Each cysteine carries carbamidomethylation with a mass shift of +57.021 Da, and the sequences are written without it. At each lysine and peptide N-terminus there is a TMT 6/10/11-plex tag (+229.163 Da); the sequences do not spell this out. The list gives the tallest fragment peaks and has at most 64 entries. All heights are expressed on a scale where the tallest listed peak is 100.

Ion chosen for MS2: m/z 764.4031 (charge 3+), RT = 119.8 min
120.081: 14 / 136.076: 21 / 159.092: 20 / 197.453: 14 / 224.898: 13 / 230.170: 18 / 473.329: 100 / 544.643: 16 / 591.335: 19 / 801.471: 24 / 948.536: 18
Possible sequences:
- FVDPLFYEYAGTWPK [probable, 90%]
Mods: only the fixed ones
Monoisotopic mass: 2290.2080 Da
Matched intensity: 84%
Backbone bonds with an ion: 4 of 14
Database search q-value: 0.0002
Protein: Vitellogenin 2 (vtg2, Q1MTC4)
Organism: Danio rerio
Fragment assignments: 473.329 y2 +PK | 591.335 b3 +FVD | 801.471 b5 +PL | 948.536 b6 +F | 120.081 Imm-F | 136.076 Imm-Y | 159.092 Imm-W | 230.170 intact tag

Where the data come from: Species sampled: Danio rerio. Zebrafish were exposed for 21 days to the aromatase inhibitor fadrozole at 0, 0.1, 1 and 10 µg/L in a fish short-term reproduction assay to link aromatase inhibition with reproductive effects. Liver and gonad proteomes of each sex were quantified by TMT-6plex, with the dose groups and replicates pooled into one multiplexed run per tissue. The sample: material: testis; time: 21 days exposure. The proteins were cleaved with trypsin. MS instrument: Q Exactive.